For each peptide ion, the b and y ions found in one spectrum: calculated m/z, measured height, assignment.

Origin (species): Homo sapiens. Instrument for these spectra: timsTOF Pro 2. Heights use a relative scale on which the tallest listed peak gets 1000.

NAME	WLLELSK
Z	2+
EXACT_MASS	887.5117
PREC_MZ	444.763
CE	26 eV
#Peak m/z, RelativeIntensity, ion
234.145, 209, y2
300.171, 156, b2
347.229, 386, y3
476.271, 304, y4
542.297, 83, b4
589.356, 1000, y5
655.381, 68, b5
702.440, 894, y6

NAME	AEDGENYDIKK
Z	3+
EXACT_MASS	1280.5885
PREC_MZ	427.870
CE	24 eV
#Peak m/z, RelativeIntensity, ion
373.135, 583, b4
388.292, 1000, y3
390.716, 428, y6++
483.748, 464, y8++
502.178, 322, b5
503.319, 274, y4
541.262, 417, y9++
605.783, 595, y10++
616.221, 357, b6
666.382, 476, y5
780.425, 506, y6
909.468, 137, y7
966.489, 280, y8
1081.516, 268, y9

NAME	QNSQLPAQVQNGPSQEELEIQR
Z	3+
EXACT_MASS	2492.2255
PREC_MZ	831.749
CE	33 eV
#Peak m/z, RelativeIntensity, ion
243.109, 164, b2
303.178, 229, y2
416.262, 304, y3
458.199, 146, b4
458.740, 200, y7++
522.770, 225, y8++
545.304, 155, y4
571.283, 482, b5
614.812, 266, y10++
643.323, 100, y11++
658.388, 98, y5
668.336, 91, b6
700.344, 105, y12++
739.373, 123, b7
764.374, 182, y13++
787.431, 77, y6
813.908, 223, y14++
867.432, 266, b8
877.937, 111, y15++
916.473, 91, y7
961.982, 1000, y17++
966.500, 150, b9
1018.524, 134, y18++
1044.532, 25, y8
1094.559, 132, b10
1126.069, 105, y20++
1131.564, 57, y9
1208.602, 25, b11
1228.617, 130, y10
1265.623, 98, b12
1285.638, 59, y11
1399.681, 48, y12
1527.740, 141, y13
1577.767, 70, b15

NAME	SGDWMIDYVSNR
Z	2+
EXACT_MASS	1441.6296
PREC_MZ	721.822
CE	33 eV
#Peak m/z, RelativeIntensity, ion
260.088, 260, b3
289.162, 185, y2
376.194, 141, y3
446.167, 161, b4
475.262, 409, y4
577.208, 383, b5
638.326, 542, y5
690.292, 586, b6
753.353, 792, y6
805.319, 193, b7
866.437, 1000, y7
968.382, 55, b8
997.477, 581, y8
1067.450, 26, b9
1154.482, 57, b10
1183.556, 60, y9
1298.583, 29, y10

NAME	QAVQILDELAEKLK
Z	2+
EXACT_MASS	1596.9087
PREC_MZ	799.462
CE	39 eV
#Peak m/z, RelativeIntensity, ion
260.197, 676, y2
299.171, 500, b3
388.292, 394, y3
427.230, 774, b4
517.334, 408, y4
540.314, 1000, b5
588.372, 169, y5
653.398, 338, b6
701.456, 711, y6
768.425, 394, b7
830.498, 528, y7
945.525, 430, y8
1058.609, 718, y9
1081.589, 162, b10
1171.693, 345, y10
1210.631, 289, b11
1299.752, 239, y11
1398.820, 162, y12
1451.810, 239, b13

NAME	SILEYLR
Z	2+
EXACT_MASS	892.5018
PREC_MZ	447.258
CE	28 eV
#Peak m/z, RelativeIntensity, ion
288.203, 115, y2
314.207, 57, b3
451.266, 151, y3
580.309, 563, y4
606.313, 50, b5
693.393, 1000, y5
806.477, 90, y6

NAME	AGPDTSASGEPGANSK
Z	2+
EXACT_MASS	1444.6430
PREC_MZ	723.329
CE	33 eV
#Peak m/z, RelativeIntensity, ion
234.145, 1000, y2
348.188, 352, y3
442.193, 308, b5
476.246, 208, y5
529.225, 516, b6
573.299, 440, y6
600.262, 377, b7
687.294, 358, b8
702.342, 327, y7
744.316, 358, b9
759.363, 610, y8
846.395, 271, y9
873.358, 560, b10
917.432, 371, y10
970.411, 566, b11
1004.464, 189, y11
1098.470, 82, b13
1105.512, 585, y12
1220.539, 132, y13

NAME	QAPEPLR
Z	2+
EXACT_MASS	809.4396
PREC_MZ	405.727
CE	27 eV
#Peak m/z, RelativeIntensity, ion
288.203, 69, y2
385.256, 342, y3
514.298, 282, y4
611.351, 1000, y5
682.388, 84, y6

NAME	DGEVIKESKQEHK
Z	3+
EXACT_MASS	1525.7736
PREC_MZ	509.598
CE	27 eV
#Peak m/z, RelativeIntensity, ion
284.172, 213, y2
302.098, 333, b3
335.188, 91, y5++
378.704, 253, y6++
386.198, 84, b7++
401.167, 267, b4
413.214, 153, y3
443.225, 67, y7++
493.761, 51, b9++
507.272, 444, y8++
514.251, 119, b5
541.273, 227, y4
557.791, 120, b10++
563.814, 679, y9++
613.349, 1000, y10++
622.312, 128, b11++
642.346, 46, b6
669.368, 219, y5
677.870, 375, y11++
690.841, 323, b12++
706.381, 204, y12++
756.400, 182, y6
771.388, 115, b7
858.420, 34, b8
885.442, 212, y7
986.515, 58, b9
1013.537, 96, y8
1114.574, 43, b10
1126.621, 24, y9
1225.690, 9, y10
1243.616, 19, b11

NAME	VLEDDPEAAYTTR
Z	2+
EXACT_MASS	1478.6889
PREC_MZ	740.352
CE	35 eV
#Peak m/z, RelativeIntensity, ion
213.160, 193, b2
276.167, 217, y2
342.202, 455, b3
377.214, 148, y3
457.229, 193, b4
540.278, 229, y4
572.256, 455, b5
611.315, 250, y5
669.309, 115, b6
682.352, 418, y6
798.352, 394, b7
811.394, 283, y7
869.389, 307, b8
908.447, 1000, y8
940.426, 254, b9
1023.474, 340, y9
1103.489, 184, b10
1138.501, 123, y10
1267.544, 229, y11
1380.628, 340, y12